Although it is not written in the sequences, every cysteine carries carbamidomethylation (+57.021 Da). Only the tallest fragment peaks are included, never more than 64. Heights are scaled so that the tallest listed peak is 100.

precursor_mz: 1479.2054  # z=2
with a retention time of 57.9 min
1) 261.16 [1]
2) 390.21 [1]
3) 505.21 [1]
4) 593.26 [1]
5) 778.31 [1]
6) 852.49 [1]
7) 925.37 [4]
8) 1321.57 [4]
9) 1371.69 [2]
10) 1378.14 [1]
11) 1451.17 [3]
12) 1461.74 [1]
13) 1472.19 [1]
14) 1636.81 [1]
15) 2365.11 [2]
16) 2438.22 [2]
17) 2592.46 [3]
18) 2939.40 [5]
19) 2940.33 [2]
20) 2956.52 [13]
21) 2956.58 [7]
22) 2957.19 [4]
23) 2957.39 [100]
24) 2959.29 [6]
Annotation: y3 261.16, y15 1636.81, y22 2365.11, b5 593.26, b8 925.37, b12 1321.57, parent 2957.39
Match: EYTAQSNMPEAVPFEGLEQDSFIIGGK
Assignment confidence: 60%
Also possible: none of these, 40%
Observed mass: 2956.396 Da

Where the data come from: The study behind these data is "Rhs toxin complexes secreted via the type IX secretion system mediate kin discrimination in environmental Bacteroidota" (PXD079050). The origin of the sample is Chryseobacterium nematophagum. The sample was digested using trypsin. The measurements were made on timsTOF HT.